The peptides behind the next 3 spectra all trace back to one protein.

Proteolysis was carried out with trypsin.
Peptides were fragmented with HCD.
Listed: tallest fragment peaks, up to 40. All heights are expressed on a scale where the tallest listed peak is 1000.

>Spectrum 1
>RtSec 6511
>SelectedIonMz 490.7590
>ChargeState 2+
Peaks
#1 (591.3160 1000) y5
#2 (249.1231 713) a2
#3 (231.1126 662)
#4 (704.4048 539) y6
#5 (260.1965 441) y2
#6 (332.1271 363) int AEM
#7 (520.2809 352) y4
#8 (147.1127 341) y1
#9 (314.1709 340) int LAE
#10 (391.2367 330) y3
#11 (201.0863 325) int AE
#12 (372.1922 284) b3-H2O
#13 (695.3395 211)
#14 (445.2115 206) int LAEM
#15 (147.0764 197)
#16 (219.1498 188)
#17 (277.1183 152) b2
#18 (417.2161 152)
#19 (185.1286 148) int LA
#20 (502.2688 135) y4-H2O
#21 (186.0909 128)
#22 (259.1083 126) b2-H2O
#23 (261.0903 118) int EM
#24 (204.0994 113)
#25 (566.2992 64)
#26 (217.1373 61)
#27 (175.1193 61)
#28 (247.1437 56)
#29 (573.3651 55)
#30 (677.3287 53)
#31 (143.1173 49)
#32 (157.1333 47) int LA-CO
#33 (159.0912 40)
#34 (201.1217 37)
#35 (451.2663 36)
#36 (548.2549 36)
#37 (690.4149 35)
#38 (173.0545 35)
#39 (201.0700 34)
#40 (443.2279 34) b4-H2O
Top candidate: EFLAEMIK - secure

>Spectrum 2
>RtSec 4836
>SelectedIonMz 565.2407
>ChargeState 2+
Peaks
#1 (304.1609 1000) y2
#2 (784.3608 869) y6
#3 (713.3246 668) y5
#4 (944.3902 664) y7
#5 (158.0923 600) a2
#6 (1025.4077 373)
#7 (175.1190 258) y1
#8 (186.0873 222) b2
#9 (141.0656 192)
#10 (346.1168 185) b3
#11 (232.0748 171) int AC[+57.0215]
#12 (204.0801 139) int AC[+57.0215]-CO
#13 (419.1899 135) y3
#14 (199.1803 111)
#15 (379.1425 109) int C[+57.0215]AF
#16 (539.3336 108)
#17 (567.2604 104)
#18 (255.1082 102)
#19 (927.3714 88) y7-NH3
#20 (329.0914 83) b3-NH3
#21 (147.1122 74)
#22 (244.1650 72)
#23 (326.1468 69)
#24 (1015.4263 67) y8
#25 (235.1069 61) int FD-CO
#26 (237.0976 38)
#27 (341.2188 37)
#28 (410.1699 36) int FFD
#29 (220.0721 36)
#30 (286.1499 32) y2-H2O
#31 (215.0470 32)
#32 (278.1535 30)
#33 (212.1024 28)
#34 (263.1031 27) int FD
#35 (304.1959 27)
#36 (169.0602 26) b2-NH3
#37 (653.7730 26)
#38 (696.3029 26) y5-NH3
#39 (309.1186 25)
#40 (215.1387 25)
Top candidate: NAC[+57.0215]AFFDER - secure

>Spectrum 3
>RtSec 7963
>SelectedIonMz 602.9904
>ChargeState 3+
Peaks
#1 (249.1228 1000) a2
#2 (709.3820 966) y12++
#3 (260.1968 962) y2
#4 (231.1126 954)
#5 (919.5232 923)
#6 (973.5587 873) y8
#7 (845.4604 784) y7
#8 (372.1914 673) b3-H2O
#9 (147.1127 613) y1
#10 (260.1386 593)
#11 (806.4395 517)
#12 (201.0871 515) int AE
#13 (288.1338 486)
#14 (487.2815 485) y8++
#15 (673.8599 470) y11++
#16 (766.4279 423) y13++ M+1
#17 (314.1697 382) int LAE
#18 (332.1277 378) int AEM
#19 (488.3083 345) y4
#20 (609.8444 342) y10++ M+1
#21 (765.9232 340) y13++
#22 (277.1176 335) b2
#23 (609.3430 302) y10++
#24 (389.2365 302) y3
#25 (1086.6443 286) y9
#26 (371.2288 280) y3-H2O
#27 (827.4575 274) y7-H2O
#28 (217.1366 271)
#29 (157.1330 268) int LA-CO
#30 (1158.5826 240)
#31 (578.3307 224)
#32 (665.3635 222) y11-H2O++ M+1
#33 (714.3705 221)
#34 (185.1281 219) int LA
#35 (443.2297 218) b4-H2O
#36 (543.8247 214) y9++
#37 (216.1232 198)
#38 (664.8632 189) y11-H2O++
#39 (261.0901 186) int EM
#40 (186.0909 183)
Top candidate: EFLAEMIKDELVEIK - secure

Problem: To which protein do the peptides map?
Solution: Coproporphyrinogen-III oxidase (B9G79_02220, A0A1Z3N4Q5, Bdellovibrio bacteriovorus).

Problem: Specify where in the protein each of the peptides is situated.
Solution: EFLAEMIK (396-403), EFLAEMIKDELVEIK (396-410), NACAFFDER (426-434).

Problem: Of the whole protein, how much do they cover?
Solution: Together they cover 24 out of 449 residues (5%).